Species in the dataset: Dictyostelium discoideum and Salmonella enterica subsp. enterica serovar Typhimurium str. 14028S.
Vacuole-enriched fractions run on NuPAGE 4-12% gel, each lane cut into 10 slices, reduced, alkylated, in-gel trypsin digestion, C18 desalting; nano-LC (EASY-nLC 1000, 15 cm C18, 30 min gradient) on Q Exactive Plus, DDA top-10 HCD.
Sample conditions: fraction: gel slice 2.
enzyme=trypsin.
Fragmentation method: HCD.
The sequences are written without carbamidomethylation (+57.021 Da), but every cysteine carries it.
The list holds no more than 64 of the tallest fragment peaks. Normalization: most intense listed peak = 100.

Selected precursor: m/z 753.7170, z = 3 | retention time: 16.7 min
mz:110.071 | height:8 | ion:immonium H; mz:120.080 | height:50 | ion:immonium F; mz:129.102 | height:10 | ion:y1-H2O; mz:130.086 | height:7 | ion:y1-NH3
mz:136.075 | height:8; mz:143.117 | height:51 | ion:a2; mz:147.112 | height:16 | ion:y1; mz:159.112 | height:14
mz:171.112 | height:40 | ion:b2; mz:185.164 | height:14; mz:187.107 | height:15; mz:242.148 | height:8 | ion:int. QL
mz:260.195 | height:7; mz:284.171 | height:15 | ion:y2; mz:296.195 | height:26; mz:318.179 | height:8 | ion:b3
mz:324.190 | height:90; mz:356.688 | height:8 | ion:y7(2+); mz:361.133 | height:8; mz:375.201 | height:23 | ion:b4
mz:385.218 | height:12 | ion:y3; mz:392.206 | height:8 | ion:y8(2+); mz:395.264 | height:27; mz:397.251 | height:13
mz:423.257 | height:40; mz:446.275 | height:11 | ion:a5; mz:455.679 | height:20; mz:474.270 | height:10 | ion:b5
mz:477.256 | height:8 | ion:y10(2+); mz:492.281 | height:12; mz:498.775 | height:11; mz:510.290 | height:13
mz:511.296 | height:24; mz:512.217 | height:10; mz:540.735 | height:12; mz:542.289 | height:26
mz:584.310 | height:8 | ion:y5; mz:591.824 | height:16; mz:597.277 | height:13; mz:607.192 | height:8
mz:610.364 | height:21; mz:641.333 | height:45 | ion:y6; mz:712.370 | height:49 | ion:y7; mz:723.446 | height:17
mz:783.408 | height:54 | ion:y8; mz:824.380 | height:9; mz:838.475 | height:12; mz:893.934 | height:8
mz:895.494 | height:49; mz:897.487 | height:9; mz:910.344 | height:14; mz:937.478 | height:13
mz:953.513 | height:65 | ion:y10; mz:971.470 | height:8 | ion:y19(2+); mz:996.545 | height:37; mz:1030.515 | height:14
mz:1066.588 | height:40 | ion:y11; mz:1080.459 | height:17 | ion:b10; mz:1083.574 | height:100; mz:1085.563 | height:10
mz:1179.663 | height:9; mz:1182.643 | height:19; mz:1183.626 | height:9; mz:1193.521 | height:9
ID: AVFGVCM[+15.9949]GNQLLGLAAGAQTHK, probability 99%
PTMs: oxidation on M7; Calculated monoisotopic mass: 2258.1300 Da; Precursor mass error: -0.4 ppm; Organism: Dictyostelium discoideum; Measured neutral mass: 2258.129 Da; Residues the ladder does not order: A1-V2, C6-Q10, G13-L14, A18-Q19